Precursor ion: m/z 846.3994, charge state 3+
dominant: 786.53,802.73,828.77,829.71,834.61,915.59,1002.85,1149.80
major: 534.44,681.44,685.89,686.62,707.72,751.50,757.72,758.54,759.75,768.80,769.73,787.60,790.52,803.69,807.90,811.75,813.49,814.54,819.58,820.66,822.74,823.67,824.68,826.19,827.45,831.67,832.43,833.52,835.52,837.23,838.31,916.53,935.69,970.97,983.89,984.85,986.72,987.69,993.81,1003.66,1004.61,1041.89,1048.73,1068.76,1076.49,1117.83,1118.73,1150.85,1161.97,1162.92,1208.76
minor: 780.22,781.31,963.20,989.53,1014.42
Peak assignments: y4 534.44; y5 +M(ox) 681.44; y6 +F 828.77; y7 +S 915.59; y9 +FS 1149.80; b10 1117.83; b14²⁺ 768.80; b19²⁺ 1076.49; b9-H2O 986.72; b9-NH3 987.69; b18-H2O²⁺ 993.81; b18²⁺ or y8 1002.85; y7 M+1 916.53; b10 M+1 1118.73; y9 M+1 1150.85
Proposed peptides:
1. EQQANGFQTLGTLFSSFM(ox)FPDR - 90%
Molecular formula: C113H165N29O36S; Calculated mass: 2536.1693 Da; Mass error: +2.8 ppm; Cleavages seen: 8 of 21; Measured neutral mass: 2536.176 Da

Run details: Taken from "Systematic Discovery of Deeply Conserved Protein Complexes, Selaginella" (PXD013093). Sample: Selaginella moellendorffii. Sample conditions: run type: fraction series; material: green tissue; extract: native protein extract, size exclusion chromatography; fraction: SEC fraction 26. Peptides were generated by digestion with trypsin. Data were collected on Orbitrap Fusion Lumos. The fragment scans are low resolution (about ±0.5 m/z).